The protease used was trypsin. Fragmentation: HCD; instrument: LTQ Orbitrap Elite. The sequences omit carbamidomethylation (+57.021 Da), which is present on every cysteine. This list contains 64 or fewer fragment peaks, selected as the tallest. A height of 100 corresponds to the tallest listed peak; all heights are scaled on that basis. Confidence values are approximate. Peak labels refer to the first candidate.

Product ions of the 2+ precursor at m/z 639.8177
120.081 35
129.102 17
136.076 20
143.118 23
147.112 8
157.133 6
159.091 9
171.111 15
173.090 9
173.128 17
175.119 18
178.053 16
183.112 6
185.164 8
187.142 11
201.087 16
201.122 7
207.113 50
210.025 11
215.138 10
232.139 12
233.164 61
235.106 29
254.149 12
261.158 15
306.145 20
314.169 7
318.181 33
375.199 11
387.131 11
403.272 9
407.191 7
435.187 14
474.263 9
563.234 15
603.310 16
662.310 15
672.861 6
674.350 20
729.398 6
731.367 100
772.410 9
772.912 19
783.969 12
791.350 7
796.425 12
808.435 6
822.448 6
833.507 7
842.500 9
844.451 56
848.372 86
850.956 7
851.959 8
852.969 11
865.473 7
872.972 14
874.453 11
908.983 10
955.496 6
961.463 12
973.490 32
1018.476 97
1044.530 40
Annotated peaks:
mz,ion
731.367,y7
844.451,y8
207.113,a2
1044.530,y10
120.081,Imm-F
973.490,y9
235.106,b2
306.145,b3
674.350,y6
175.119,y1
603.310,y5
435.187,b4
375.199,y3
474.263,y4
407.191,a4
314.169,internal-AEL
955.496,y9-H2O
Plausible peptides:
1) SFAELGAEVAER | almost certain, 99%
Mods: none | Chemical formula: C55H87N15O20 | Theoretical neutral mass: 1277.6252 Da | Intensity explained: 38% | Bonds covered: 9 of 11 | Neutral mass: 1277.621 Da | Residues the ladder does not order: S1-F2, A10-E11